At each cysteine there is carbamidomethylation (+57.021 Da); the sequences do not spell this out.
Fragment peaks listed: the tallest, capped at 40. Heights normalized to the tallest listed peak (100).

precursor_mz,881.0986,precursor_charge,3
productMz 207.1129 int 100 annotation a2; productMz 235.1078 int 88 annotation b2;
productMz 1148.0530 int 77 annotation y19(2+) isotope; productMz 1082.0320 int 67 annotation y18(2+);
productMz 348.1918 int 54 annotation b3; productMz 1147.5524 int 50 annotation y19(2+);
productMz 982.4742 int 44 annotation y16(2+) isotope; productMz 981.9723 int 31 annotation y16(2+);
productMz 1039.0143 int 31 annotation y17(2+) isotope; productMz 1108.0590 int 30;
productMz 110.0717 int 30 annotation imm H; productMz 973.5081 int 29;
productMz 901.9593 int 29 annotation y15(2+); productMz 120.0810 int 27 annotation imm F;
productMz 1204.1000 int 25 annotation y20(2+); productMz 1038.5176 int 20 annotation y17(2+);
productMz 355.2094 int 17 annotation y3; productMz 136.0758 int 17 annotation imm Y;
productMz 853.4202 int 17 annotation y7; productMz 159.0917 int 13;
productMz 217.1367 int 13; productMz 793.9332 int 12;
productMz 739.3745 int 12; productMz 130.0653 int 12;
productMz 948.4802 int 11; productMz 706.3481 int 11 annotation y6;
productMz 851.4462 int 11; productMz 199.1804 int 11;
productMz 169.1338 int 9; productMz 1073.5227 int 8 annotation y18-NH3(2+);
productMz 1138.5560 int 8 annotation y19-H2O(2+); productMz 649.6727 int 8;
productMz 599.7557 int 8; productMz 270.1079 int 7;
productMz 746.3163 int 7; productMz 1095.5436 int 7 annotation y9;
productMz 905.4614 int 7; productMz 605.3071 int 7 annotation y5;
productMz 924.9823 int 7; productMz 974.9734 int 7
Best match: SFLMSLCPRPEIDEIFTSYHAK
Posterior probability: 99%
Also possible: none
Mods: only the fixed ones | Formula: C119H181N29O35S2 | Monoisotopic mass: 2640.2716 Da | Intensity explained: 78% | Bonds covered: 11 of 21 | From protein: 1-phosphatidylinositol 4,5-bisphosphate phosphodiesterase beta-2 (PLCB2, Q00722) | Location: 210-231 | Organism: Homo sapiens | Residues whose order the peaks leave open: S1-F2, P8-D13, E14-I15, S18-Y19, H20-K22

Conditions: The sample was taken from Homo sapiens. The protease used was trypsin. The experiment used HCD for fragmentation.